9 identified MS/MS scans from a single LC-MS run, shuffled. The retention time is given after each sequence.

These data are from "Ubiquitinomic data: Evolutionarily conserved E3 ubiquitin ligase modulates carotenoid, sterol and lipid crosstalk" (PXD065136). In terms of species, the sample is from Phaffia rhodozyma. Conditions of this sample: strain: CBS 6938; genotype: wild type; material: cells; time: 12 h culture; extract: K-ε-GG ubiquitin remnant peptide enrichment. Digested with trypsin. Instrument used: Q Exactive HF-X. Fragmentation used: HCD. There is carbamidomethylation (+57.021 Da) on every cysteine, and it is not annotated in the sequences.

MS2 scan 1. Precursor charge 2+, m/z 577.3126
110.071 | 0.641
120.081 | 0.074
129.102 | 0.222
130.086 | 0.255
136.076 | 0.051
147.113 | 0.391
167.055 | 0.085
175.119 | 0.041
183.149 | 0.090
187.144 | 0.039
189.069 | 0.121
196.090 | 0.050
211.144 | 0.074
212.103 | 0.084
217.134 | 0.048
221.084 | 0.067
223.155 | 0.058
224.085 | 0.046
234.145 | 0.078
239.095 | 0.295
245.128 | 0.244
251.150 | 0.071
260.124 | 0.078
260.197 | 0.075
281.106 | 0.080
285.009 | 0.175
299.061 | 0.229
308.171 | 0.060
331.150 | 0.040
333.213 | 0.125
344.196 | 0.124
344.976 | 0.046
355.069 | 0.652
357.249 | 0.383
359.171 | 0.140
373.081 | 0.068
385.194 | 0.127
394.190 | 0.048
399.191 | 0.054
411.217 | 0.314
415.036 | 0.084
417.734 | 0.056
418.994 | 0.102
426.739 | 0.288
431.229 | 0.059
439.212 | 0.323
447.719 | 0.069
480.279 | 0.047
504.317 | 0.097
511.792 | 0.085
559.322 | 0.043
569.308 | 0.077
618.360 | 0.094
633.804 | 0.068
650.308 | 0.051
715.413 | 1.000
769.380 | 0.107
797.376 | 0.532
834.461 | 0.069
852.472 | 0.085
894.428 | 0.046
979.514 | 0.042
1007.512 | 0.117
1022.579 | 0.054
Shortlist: {"MGLHPNFPIK": "firm, 99%"}
Ions assigned: y1+ (147.113) | y2+ (260.197) | y3+ (357.249) | y4+ (504.317) | y5+ (618.360) | y6+ (715.413) | y7+ (852.472) | y7++ (426.739) | y9+ (1022.579) | y9++ (511.792) | b2+ (189.069) | b4+ (439.212) | b6+ (650.308) | b7+ (797.376) | b7++ (399.191) | b8+ (894.428) | b8++ (447.719) | b9+ (1007.512) | y1-H2O+ (129.102) | y1-NH3+ (130.086) | a4+ (411.217) | a7+ (769.380) | a9+ (979.514) | int. PI-CO (183.149) | int. PI (211.144) | int. PN (212.103) | int. FP-CO (217.134) | int. LH-CO (223.155) | int. FP (245.128) | int. LH (251.150) | int. GLH (308.171) | int. PNF (359.171) | int. PNFPI (569.308) | H immonium (110.071) | F immonium (120.081)
RT: 62.5 min

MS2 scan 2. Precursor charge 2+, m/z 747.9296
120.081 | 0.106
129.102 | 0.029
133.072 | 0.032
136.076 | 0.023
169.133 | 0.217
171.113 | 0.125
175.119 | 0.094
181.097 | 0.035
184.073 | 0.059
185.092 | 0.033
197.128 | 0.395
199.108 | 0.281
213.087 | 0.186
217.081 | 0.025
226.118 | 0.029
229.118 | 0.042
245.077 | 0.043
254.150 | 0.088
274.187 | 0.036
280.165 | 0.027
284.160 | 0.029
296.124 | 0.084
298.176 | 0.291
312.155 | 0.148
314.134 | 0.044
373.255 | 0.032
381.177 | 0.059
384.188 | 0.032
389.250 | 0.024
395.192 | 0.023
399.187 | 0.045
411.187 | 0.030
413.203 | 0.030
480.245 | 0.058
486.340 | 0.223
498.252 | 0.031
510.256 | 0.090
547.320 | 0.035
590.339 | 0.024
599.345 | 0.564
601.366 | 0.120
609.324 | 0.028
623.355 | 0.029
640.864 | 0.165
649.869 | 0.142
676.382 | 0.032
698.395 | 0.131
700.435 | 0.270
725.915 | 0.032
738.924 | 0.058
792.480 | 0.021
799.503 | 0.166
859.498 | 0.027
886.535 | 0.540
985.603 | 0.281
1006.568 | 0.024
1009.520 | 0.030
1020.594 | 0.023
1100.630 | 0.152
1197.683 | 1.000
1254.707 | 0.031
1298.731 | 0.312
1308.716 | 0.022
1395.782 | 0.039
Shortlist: {"VPTPDVSVVDLVVR": "firm, 99%"}
Ions assigned: y1+ (175.119) | y2+ (274.187) | y3+ (373.255) | y4+ (486.340) | y5+ (601.366) | y6+ (700.435) | y7+ (799.503) | y8+ (886.535) | y9+ (985.603) | y10+ (1100.630) | y11+ (1197.683) | y11++ (599.345) | y12+ (1298.731) | y12++ (649.869) | y13+ (1395.782) | y13++ (698.395) | b2+ (197.128) | b3+ (298.176) | b5+ (510.256) | b6+ (609.324) | b10+ (1009.520) | y11-H2O++ (590.339) | y12-H2O++ (640.864) | b3-H2O+ (280.165) | a2+ (169.133) | precursor-H2O++ (738.924) | int. PT-CO (171.113) | int. PT-H2O (181.097) | int. PD-CO (185.092) | int. PT (199.108) | int. PD (213.087) | int. DL (229.118) | int. TPD-H2O (296.124) | int. PDV (312.155) | int. TPD (314.134) | int. PDVS (399.187) | int. PTPD (411.187) | int. TPDV (413.203) | int. PDVSV (498.252)
RT: 86.8 min

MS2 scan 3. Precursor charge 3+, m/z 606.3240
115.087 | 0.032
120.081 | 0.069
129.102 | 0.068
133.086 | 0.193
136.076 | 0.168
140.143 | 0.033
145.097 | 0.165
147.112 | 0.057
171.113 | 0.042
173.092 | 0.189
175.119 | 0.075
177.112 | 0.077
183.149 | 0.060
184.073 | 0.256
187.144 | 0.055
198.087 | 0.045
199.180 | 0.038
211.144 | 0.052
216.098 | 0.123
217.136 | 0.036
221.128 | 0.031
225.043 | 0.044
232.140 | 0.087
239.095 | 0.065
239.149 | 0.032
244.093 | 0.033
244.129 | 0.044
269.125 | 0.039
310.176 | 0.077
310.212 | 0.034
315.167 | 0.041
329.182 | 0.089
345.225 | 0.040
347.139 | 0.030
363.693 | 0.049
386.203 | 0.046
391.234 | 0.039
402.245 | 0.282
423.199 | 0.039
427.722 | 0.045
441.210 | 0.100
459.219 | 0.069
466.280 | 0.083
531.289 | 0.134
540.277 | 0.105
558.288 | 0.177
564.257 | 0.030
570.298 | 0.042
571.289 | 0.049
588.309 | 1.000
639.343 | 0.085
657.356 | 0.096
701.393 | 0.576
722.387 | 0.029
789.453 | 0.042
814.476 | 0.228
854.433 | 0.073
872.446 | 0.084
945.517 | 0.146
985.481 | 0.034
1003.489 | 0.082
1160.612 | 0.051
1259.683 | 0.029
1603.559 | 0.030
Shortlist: {"TAAGSAVVSQMLLGEGLGR": "firm, 99%"}
Ions assigned: y1+ (175.119) | y2+ (232.140) | y3+ (345.225) | y4+ (402.245) | y5+ (531.289) | y6+ (588.309) | y7+ (701.393) | y8+ (814.476) | y9+ (945.517) | y11+ (1160.612) | y12+ (1259.683) | b2+ (173.092) | b3+ (244.129) | b6+ (459.219) | b7+ (558.288) | b8+ (657.356) | b10+ (872.446) | b11+ (1003.489) | y6-H2O+ (570.298) | b6-H2O+ (441.210) | b7-H2O+ (540.277) | b8-H2O+ (639.343) | b10-H2O+ (854.433) | b11-H2O+ (985.481) | a2+ (145.097) | int. AV (171.113) | int. SQ-H2O (198.087) | int. SQ (216.098) | int. GEG (244.093) | int. VSQ (315.167) | int. SQM (347.139)
RT: 87.0 min

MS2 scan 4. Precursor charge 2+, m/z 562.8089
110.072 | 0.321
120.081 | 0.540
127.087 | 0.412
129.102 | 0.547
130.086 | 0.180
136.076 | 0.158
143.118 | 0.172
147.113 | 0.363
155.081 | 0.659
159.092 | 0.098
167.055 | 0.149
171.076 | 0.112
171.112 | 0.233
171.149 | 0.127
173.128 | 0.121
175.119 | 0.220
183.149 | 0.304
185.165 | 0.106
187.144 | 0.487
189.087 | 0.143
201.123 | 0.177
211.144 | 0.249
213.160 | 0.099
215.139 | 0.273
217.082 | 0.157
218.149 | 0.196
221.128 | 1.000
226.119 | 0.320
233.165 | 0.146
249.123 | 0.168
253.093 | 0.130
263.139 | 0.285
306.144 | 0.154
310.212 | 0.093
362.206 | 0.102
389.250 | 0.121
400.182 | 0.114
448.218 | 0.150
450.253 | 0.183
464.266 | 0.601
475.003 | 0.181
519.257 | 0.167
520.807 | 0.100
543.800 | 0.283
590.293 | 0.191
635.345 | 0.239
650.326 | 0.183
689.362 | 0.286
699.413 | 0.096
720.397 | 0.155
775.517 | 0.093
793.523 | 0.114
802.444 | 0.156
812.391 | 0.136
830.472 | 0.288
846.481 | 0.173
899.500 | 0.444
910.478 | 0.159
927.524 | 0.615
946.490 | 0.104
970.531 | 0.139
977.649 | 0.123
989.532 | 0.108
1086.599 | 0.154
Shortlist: {"GPAPLVAAWDK": "firm, 99%"}
Ions assigned: y1+ (147.113) | y3+ (448.218) | y4+ (519.257) | y5+ (590.293) | y6+ (689.362) | y7+ (802.444) | y8+ (899.500) | y8++ (450.253) | y9+ (970.531) | b2+ (155.081) | b3+ (226.119) | y1-H2O+ (129.102) | y1-NH3+ (130.086) | a2+ (127.087) | int. PLV (310.212) | W immonium (159.092)
Probably co-isolated: TFGIGGDLPPKTDLTR/3 at m/z 563.31, with y1+ (175.119) | b2+ (249.123) | b3+ (306.144) | y3+ (389.250) | y7+ (830.472) | y8+ (927.524)
RT: 73.2 min

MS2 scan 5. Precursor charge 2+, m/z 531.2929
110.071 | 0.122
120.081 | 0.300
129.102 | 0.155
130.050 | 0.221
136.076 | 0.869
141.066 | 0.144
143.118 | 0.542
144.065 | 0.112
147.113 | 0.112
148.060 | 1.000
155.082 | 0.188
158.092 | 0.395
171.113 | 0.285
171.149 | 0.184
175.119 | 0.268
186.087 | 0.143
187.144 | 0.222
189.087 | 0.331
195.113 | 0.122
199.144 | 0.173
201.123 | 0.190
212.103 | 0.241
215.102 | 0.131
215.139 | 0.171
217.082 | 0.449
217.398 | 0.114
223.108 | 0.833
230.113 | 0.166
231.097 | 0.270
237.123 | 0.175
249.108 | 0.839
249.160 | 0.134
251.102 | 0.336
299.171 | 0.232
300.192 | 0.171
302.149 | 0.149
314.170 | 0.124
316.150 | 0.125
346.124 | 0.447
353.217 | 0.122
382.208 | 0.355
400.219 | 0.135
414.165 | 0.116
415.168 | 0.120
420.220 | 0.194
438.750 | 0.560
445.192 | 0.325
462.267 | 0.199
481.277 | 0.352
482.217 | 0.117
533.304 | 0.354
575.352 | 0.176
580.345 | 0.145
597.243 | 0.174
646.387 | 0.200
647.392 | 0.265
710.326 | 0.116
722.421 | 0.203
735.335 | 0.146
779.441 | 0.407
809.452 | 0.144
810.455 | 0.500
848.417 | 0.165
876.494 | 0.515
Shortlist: {"NAPGFLTSVR": "firm, 99%"}
Ions assigned: y1+ (175.119) | y4+ (462.267) | y5+ (575.352) | y6+ (722.421) | y7+ (779.441) | y8+ (876.494) | y8++ (438.750) | b2+ (186.087) | a2+ (158.092) | F immonium (120.081)
Probably co-isolated: SYYLLTSGR/2 at m/z 530.28, with b2+ (251.102) | b3+ (414.165) | y4+ (420.220) | y5+ (533.304) | y6+ (646.387) | y7+ (809.452)
RT: 61.0 min

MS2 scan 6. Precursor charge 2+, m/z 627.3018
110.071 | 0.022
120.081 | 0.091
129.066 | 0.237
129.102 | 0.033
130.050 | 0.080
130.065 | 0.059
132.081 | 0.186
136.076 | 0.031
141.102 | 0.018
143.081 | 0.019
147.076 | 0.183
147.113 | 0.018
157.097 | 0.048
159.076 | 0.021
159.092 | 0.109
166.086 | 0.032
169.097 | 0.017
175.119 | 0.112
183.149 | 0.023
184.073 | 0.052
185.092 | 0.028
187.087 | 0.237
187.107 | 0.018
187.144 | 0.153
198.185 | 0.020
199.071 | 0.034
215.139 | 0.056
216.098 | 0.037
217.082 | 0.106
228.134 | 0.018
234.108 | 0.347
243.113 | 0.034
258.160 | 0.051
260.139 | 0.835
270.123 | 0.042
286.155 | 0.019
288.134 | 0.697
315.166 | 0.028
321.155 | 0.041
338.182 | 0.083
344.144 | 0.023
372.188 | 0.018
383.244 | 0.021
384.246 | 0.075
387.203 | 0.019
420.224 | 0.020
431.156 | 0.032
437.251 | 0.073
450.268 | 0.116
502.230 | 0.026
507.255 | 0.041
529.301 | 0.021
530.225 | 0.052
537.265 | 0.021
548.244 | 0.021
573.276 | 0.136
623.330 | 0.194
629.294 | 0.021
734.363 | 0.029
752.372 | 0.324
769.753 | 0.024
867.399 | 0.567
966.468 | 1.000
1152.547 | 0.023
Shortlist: {"TWVDEWVYR": "firm, 99%"}
Ions assigned: y1+ (175.119) | y2+ (338.182) | y3+ (437.251) | y4+ (623.330) | y5+ (752.372) | y6+ (867.399) | y7+ (966.468) | y8+ (1152.547) | b2+ (288.134) | b3+ (387.203) | b4+ (502.230) | y2-NH3+ (321.155) | y3-NH3+ (420.224) | y5-H2O+ (734.363) | b2-H2O+ (270.123) | a2+ (260.139) | int. WV-CO (258.160) | int. WV (286.155) | int. VDE (344.144) | int. DEW (431.156) | int. WVDE (530.225) | Y immonium (136.076) | W immonium (159.092)
RT: 85.8 min

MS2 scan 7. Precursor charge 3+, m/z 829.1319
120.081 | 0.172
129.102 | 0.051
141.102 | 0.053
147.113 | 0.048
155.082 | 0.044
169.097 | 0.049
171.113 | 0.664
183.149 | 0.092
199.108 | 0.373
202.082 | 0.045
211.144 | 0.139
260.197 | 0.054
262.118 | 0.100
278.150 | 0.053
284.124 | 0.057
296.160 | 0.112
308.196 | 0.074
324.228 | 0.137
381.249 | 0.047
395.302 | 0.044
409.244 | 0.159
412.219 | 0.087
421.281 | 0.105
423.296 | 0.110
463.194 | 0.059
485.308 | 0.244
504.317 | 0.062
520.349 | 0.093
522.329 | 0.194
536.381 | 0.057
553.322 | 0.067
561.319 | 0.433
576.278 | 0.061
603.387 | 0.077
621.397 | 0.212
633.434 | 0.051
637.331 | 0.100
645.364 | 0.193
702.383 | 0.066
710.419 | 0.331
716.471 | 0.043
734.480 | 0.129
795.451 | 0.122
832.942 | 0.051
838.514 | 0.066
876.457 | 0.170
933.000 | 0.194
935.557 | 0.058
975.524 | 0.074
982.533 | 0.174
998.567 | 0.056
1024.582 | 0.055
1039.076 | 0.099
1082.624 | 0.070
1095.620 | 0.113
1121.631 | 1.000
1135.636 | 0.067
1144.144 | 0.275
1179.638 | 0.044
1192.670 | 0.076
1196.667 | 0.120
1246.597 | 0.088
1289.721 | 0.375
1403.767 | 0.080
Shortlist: {"TPPLLVLSNFNPAPGEKPQPQLK": "firm, 99%"}
Ions assigned: y1+ (147.113) | y2+ (260.197) | y4+ (485.308) | y6+ (710.419) | y7+ (838.514) | y9+ (1024.582) | y10+ (1121.631) | y10++ (561.319) | y11+ (1192.670) | y12+ (1289.721) | y12++ (645.364) | y13+ (1403.767) | y13++ (702.383) | y15++ (832.942) | y16++ (876.457) | y17++ (933.000) | y18++ (982.533) | y19++ (1039.076) | y20++ (1095.620) | y21++ (1144.144) | y22+++ (795.451) | b2+ (199.108) | b3+ (296.160) | b4+ (409.244) | b5+ (522.329) | b6+ (621.397) | b7+ (734.480) | b9+ (935.557) | b10+ (1082.624) | b11+ (1196.667) | y1-H2O+ (129.102) | y21-NH3++ (1135.636) | b3-H2O+ (278.150) | b5-H2O+ (504.317) | b6-H2O+ (603.387) | b7-H2O+ (716.471) | b11-NH3+ (1179.638) | a2+ (171.113) | a4+ (381.249) | int. PA-CO (141.102) | int. PG (155.082) | int. PA (169.097) | int. PL-CO (183.149) | int. SN (202.082) | int. PL (211.144) | int. NF (262.118) | int. PGE (284.124) | int. PPL (308.196) | int. PLL (324.228) | int. PGEK (412.219) | int. PPLL (421.281) | int. PLLV (423.296) | int. SNFN (463.194) | int. PPLLV (520.349) | int. PLLVL (536.381) | int. PPLLVL (633.434) | int. PGEKPQ (637.331) | F immonium (120.081)
RT: 85.6 min

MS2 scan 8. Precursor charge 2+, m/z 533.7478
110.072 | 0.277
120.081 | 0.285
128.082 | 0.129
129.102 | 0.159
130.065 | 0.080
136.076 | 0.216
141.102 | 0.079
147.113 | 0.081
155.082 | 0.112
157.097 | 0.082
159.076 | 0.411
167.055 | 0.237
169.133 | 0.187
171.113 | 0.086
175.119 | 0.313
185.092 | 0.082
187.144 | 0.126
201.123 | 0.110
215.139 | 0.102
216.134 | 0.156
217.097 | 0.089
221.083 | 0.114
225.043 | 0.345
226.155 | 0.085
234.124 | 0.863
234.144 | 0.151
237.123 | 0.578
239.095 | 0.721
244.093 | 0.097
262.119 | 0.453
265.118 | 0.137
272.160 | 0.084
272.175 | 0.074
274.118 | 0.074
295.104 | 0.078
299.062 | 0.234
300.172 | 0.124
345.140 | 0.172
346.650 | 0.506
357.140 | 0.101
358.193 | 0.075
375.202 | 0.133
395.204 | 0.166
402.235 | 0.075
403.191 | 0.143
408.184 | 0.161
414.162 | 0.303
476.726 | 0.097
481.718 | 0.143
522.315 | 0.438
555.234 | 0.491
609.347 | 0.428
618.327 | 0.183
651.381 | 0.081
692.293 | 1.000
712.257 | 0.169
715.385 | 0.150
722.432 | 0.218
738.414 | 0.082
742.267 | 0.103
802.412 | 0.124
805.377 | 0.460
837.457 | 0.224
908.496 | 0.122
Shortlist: {"NFIHCGYR": "firm, 99%"}
Ions assigned: y1+ (175.119) | y3+ (395.204) | y4+ (555.234) | y5+ (692.293) | y5++ (346.650) | y6+ (805.377) | y6++ (403.191) | y7++ (476.726) | b2+ (262.119) | b3+ (375.202) | a2+ (234.124) | H immonium (110.072) | F immonium (120.081) | Y immonium (136.076)
Probably co-isolated: TGADLSPHLR/2 at m/z 533.79, with b2+ (159.076) | b4+ (345.140) | y4+ (522.315) | y5+ (609.347) | y6+ (722.432) | y7+ (837.457) | y8+ (908.496)
RT: 31.9 min

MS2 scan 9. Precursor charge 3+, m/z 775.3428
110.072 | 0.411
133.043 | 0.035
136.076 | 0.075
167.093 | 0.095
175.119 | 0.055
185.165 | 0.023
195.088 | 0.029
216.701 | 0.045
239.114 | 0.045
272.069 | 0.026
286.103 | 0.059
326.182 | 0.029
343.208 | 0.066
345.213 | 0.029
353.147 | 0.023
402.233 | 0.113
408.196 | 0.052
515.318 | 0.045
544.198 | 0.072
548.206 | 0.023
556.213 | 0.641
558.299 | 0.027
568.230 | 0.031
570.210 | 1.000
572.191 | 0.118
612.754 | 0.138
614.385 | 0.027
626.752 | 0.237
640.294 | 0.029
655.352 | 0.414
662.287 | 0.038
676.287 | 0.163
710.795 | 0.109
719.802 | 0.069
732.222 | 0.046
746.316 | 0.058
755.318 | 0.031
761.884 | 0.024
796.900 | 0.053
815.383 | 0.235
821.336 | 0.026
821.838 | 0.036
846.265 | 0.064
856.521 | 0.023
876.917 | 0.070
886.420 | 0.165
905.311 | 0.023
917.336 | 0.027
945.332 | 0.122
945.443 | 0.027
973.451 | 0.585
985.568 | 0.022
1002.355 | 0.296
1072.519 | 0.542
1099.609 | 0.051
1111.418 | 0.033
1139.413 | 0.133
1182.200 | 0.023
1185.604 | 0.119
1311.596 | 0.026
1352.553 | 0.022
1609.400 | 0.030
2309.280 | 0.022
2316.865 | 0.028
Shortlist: {"(-17.03)-QCYHCGGVGHIVSACPSQPAR": "firm, 99%"}
Ions assigned: y1+ (175.119) | y3+ (343.208) | y5+ (558.299) | y6+ (655.352) | y7+ (815.383) | y7++ (408.196) | y8+ (886.420) | y9+ (973.451) | y10+ (1072.519) | y11+ (1185.604) | y16++ (796.900) | y17++ (876.917) | y18++ (945.443) | b2+ (272.069) | b4+ (572.191) | b5+ (732.222) | b7+ (846.265) | b8+ (945.332) | b9+ (1002.355) | b10+ (1139.413) | b10++ (570.210) | b11++ (626.752) | b12++ (676.287) | b13++ (719.802) | b14++ (755.318) | y3-NH3+ (326.182) | b13-H2O++ (710.795) | b14-H2O++ (746.316) | a4+ (544.198) | a8+ (917.336) | a10+ (1111.418) | int. GH-CO (167.093) | int. GH (195.088) | H immonium (110.072) | C(cam) immonium (133.043) | Y immonium (136.076)
RT: 49.1 min